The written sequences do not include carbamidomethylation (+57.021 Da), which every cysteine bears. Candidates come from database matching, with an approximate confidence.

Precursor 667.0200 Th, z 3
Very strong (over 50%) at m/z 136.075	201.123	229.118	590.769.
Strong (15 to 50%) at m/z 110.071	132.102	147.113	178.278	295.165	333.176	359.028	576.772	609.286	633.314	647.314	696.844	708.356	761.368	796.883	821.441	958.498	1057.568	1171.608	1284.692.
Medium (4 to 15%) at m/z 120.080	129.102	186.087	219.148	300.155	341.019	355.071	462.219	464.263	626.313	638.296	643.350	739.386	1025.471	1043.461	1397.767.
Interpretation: VEANSTLLNVHIVFEGEK
Confidence: 0.99
Formula: C89H143N23O29 | Calculated mass: 1998.0422 Da | Error: -2.0 ppm | Intensity explained: 48% | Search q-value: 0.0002 | Organism: Homo sapiens | Observed mass: 1998.038 Da | Residues whose order the peaks leave open: V1-E2, N4-T6, G16-E17
Interpreted peaks: 201.123 a2, 229.118 b2, 958.498 y8, 708.356 y6, 609.286 y5, 821.441 y7, 1171.608 y10, 1284.692 y11, 110.071 Imm-H, 333.176 y3, 147.113 y1, 1057.568 y9, 464.263 int(LNVH), 300.155 b3, 129.102 y1-H2O, 462.219 y4, 120.080 Imm-F, 186.087 int(AN), 1397.767 y12

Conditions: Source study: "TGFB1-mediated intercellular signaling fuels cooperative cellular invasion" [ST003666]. Species: Homo sapiens. The study asks how leader and follower cell subpopulations, isolated from a collectively invading cancer cell population by image-guided selection (SaGA), communicate during cooperative invasion. Conditioned media from the two subpopulations were compared by label-free proteomics to define differences in their secreted proteins. The sample: material: conditioned medium; strain: leader subpopulation. Protease used: trypsin. Tandem mass spectra were obtained on Thermo Orbitrap Fusion Lumos Tribrid by means of HCD fragmentation.